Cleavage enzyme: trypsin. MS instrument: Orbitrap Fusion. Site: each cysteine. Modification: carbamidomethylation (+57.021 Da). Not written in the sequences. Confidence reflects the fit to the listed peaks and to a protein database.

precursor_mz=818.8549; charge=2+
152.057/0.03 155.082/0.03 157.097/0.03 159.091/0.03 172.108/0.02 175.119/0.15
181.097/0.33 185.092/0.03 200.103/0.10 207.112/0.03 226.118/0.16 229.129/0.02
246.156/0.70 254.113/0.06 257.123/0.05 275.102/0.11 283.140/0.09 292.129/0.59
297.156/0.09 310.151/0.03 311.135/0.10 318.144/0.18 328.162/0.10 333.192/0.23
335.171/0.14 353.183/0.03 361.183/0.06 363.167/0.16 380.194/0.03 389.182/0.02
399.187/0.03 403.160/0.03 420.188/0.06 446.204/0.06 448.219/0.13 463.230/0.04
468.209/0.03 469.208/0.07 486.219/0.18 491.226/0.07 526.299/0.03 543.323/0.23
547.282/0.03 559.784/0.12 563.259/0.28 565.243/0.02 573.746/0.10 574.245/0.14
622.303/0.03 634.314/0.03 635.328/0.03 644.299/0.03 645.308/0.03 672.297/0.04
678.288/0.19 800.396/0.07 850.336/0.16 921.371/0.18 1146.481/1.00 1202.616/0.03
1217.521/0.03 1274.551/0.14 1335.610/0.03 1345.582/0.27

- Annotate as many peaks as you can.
  175.119	y1
246.156	y2
361.183	y3
563.259	y5
678.288	y6
850.336	y8
921.371	y9
1146.481	y11
573.746	y11++
1217.521	y12
1274.551	y13
1345.582	y14
292.129	b2
363.167	b3
420.188	b4
491.226	b5
229.129	y2-NH3
275.102	b2-NH3
403.160	b4-NH3
335.171	a3
463.230	a5
172.108	int(QA-CO)
200.103	int(QA)
226.118	int(PQ)
257.123	int(QAG)
297.156	int(APQ)
328.162	int(QAGA)
469.208	int(PQAGD)
574.245	y11++ isotope

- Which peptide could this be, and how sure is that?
  YQAGAPQAGDDAMDAR (99%)